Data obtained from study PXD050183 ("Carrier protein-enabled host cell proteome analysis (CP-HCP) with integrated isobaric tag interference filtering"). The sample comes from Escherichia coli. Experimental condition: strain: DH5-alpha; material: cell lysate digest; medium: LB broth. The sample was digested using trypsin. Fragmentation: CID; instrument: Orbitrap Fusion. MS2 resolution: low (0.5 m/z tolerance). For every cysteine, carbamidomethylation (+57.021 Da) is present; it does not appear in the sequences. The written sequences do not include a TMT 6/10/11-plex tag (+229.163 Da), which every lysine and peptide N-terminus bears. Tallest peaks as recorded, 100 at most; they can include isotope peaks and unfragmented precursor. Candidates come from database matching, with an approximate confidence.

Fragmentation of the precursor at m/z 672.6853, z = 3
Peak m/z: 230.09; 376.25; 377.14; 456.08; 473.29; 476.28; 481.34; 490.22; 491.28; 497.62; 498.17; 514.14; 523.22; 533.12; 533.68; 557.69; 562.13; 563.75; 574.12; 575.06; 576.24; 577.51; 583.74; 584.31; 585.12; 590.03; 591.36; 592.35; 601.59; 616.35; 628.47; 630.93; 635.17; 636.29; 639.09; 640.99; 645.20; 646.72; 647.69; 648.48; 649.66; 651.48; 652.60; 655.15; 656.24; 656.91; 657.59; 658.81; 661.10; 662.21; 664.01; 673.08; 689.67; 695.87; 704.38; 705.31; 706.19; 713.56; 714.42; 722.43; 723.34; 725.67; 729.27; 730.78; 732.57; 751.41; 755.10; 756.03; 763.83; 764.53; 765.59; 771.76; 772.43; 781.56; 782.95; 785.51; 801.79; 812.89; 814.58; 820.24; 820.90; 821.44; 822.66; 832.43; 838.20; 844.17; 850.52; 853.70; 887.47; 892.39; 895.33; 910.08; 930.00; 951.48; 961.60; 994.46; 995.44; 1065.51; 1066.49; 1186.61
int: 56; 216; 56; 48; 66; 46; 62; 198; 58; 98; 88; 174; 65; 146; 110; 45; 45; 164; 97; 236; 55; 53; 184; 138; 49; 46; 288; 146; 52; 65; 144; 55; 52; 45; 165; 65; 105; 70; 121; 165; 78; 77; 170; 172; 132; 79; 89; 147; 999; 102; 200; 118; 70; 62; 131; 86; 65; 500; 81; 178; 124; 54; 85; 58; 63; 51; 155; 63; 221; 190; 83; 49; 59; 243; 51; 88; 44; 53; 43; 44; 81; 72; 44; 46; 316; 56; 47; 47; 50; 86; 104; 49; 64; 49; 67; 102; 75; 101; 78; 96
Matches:
1) GMNFTDVATQMTNK [0.99]
Matched intensity: 30%; Cleavages seen: 8 of 13; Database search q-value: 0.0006; Species: Escherichia coli; Residues whose order the peaks leave open: G1-D6
Fragment matches: 713.56 [b11²⁺] | 591.36 [y3] | 763.83 [b12²⁺] | 376.25 [y1] | 490.22 [y2] | 583.74 [b9²⁺] | 722.43 [y4] | 533.12 [b8²⁺] | 592.35 [y3 iso1] | 704.38 [y4-H2O or b11-H2O²⁺] | 647.69 [b10²⁺] | 895.33 [b6] | 994.46 [b7] | 1065.51 [b8] | 497.62 [b7²⁺] | 820.90 [b13²⁺] | 1066.49 [b8 iso1] | 995.44 [b7 iso1] | 473.29 [y2-NH3] | 491.28 [y2 iso1] | 377.14 [y1 iso1] | 951.48 [y6] | 850.52 [y5] | 832.43 [y5-H2O]